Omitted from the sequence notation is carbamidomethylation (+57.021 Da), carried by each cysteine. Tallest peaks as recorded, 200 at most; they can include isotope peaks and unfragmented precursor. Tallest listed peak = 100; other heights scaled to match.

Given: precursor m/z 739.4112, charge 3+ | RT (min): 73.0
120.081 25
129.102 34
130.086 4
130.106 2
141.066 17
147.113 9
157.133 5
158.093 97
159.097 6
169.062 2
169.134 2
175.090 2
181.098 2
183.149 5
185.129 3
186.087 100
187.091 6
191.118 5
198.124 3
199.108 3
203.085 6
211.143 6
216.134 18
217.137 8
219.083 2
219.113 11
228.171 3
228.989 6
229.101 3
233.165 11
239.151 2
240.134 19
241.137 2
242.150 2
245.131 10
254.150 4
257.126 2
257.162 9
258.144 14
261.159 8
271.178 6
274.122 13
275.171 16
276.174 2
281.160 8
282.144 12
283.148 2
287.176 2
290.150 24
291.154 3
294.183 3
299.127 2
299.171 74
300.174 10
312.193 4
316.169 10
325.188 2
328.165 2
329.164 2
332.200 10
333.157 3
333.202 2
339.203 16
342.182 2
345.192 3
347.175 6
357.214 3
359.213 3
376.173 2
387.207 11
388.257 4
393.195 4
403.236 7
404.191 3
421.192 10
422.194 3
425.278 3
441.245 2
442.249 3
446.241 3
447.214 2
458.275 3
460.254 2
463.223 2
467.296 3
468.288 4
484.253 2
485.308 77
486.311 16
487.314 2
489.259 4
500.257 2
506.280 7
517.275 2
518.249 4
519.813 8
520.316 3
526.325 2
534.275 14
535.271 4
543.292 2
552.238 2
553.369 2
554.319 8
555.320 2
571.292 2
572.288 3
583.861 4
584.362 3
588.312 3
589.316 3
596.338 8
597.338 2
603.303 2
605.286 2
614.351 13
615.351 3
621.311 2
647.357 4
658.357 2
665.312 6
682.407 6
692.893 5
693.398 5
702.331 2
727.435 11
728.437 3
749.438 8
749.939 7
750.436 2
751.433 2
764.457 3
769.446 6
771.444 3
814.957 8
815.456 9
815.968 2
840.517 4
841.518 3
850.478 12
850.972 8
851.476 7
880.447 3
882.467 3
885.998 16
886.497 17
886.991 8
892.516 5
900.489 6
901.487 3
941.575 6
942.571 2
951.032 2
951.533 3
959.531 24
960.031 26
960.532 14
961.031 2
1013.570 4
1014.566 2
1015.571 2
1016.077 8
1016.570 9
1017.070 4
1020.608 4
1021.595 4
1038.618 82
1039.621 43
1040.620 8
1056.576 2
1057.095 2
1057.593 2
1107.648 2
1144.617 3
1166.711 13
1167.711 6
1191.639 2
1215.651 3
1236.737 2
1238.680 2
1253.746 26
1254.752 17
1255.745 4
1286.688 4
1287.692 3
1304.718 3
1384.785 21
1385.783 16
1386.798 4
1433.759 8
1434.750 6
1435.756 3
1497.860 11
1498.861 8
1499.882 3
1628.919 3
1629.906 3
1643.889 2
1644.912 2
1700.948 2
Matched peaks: [(147.113, "y1"), (275.171, "y2"), (388.257, "y3"), (485.308, "y4"), (614.351, "y5"), (727.435, "y6"), (840.517, "y7"), (941.575, "y8"), (1038.618, "y9"), (519.813, "y9++"), (1166.711, "y10"), (583.861, "y10++"), (1253.746, "y11"), (1384.785, "y12"), (692.893, "y12++"), (1497.860, "y13"), (749.438, "y13++"), (1628.919, "y14"), (814.957, "y14++"), (850.478, "y15++"), (885.998, "y16++"), (959.531, "y17++"), (1016.077, "y18++"), (186.087, "b2"), (299.171, "b3"), (446.241, "b4"), (517.275, "b5"), (588.312, "b6"), (129.102, "y1-H2O"), (130.086, "y1-NH3"), (257.162, "y2-H2O"), (258.144, "y2-NH3"), (467.296, "y4-H2O"), (596.338, "y5-H2O"), (1020.608, "y9-H2O"), (1021.595, "y9-NH3"), (169.062, "b2-NH3"), (281.160, "b3-H2O"), (282.144, "b3-NH3"), (571.292, "b6-NH3"), (702.331, "b7-NH3"), (158.093, "a2"), (271.178, "a3"), (157.133, "int AI-CO"), (175.090, "int AM-CO"), (181.098, "int PT-H2O"), (183.149, "int PL-CO"), (185.129, "int AI"), (191.118, "int FA-CO"), (198.124, "int SK-H2O"), (199.108, "int PT"), (203.085, "int AM"), (211.143, "int PL"), (216.134, "int SK"), (217.137, "int ML-CO"), (219.113, "int FA"), (233.165, "int IF-CO"), (242.150, "int LQ"), (245.131, "int ML"), (261.159, "int IF"), (274.122, "int AAM"), (290.150, "int FAA"), (294.183, "int PTL-H2O"), (312.193, "int PTL"), (316.169, "int AML"), (329.164, "int MSK-H2O"), (332.200, "int AIF"), (339.203, "int PLQ"), (347.175, "int MSK"), (376.173, "int MLM"), (387.207, "int AAML"), (403.236, "int AIFA"), (421.192, "int FAAM"), (425.278, "int PTLL"), (554.319, "int PTLLE"), (120.081, "imm. F"), (130.106, "y1-H2O isotope"), (159.097, "a2 isotope"), (187.091, "b2 isotope"), (276.174, "y2 isotope"), (283.148, "b3-NH3 isotope"), (291.154, "int FAA isotope"), (300.174, "b3 isotope"), (333.202, "int AIF isotope"), (422.194, "int FAAM isotope"), (486.311, "y4 isotope"), (487.314, "y4 2nd isotope"), (520.316, "y9++ isotope"), (555.320, "int PTLLE isotope"), (584.362, "y10++ isotope"), (597.338, "y5-H2O isotope"), (615.351, "y5 isotope"), (693.398, "y12++ isotope"), (728.437, "y6 isotope"), (749.939, "y13++ isotope"), (750.436, "y13++ 2nd isotope"), (815.456, "y14++ isotope"), (841.518, "y7 isotope"), (850.972, "y15++ isotope"), (851.476, "y15++ 2nd isotope"), (886.497, "y16++ isotope"), (886.991, "y16++ 2nd isotope"), (942.571, "y8 isotope"), (960.031, "y17++ isotope"), (960.532, "y17++ 2nd isotope"), (961.031, "y17++ 3rd isotope"), (1016.570, "y18++ isotope"), (1017.070, "y18++ 2nd isotope"), (1039.621, "y9 isotope"), (1040.620, "y9 2nd isotope"), (1167.711, "y10 isotope"), (1254.752, "y11 isotope"), (1255.745, "y11 2nd isotope"), (1385.783, "y12 isotope"), (1386.798, "y12 2nd isotope"), (1498.861, "y13 isotope")]
Candidate: NAIFAAMLMSKPTLLEPLQK
How sure: 99%
Other possibilities: none
Molecular formula: C101H170N24O27S2 | Mass error: +0.4 ppm | Precursor neutral mass: 2215.212 Da | Order taken from the database: N1-A2

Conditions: Protein cleavage by trypsin. Instrument: Orbitrap Exploris 480; fragmentation: HCD.